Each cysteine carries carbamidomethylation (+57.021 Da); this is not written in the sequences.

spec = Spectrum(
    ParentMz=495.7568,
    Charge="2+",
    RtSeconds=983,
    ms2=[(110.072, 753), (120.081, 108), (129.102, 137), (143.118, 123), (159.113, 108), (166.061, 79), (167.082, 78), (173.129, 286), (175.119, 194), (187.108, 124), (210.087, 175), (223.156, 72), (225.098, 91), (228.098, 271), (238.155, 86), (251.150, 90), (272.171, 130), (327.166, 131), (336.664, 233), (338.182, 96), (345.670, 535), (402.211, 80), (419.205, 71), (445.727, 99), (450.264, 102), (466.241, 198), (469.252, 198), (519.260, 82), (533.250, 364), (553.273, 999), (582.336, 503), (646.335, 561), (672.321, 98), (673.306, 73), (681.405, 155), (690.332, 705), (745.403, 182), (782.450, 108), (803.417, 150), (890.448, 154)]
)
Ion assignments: 646.335 [y5], 582.336 [y5-CH4SO], 533.250 [y4], 228.098 [b2-H2O], 469.252 [y4-CH4SO], 175.119 [y1], 745.403 [y6], 681.405 [y6-CH4SO], 327.166 [b3-H2O], 272.171 [y2], 782.450 [y7-CH4SO], 419.205 [y3]
Proposed sequence: (carb)-TTVINM(ox)PR (very likely, 85%) or another sequence or form (long shot, 15%)
Mods: carbamylation on the N-terminus and oxidation on M6; Precursor mass error: +2.7 ppm; Matched intensity: 33%; Bond coverage: 6 of 7; Measured neutral mass: 989.499 Da; Order taken from the database: T1-T2

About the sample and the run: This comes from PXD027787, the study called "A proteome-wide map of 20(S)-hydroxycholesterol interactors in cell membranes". The sample was taken from Mus musculus. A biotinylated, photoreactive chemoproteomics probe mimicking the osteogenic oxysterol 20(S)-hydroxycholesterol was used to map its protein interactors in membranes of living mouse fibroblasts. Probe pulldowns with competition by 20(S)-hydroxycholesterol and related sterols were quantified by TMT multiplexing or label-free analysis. Recorded for this sample: strain: NIH3T3; material: cell lysate; extract: biotinylated 20(S)-hydroxycholesterol probe pulldown. Protein digestion was performed with trypsin. Fragmented by HCD.